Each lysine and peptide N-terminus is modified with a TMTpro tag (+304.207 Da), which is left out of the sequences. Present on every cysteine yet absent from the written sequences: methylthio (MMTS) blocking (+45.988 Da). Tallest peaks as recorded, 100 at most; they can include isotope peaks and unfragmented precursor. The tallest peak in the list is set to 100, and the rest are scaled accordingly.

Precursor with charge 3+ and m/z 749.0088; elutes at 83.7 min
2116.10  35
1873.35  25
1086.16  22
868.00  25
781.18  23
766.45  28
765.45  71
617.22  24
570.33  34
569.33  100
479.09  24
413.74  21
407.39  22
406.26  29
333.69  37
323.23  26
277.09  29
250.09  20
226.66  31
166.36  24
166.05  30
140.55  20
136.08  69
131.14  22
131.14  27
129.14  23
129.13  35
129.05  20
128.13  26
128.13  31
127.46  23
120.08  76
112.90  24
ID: TYPVQEYFLEDCIQM(ox)
Certainty: 0.80
Explained peaks: immonium F (120.08) | tag reporter (128.13) | tag reporter (128.13) | tag reporter (129.13) | tag reporter (129.14) | tag reporter (131.14) | tag reporter (131.14) | immonium Y (136.08) | y1 (166.05) | y2-NH3 (277.09) | b1 (406.26) | b2 (569.33) | b2 M+1 (570.33) | b4 (765.45) | b4 M+1 (766.45)

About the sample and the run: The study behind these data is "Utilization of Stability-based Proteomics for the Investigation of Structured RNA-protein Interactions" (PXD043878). The biological source of the sample is Homo sapiens. The proteins had been digested by trypsin. Spectra were recorded on Orbitrap Exploris 480 using HCD fragmentation.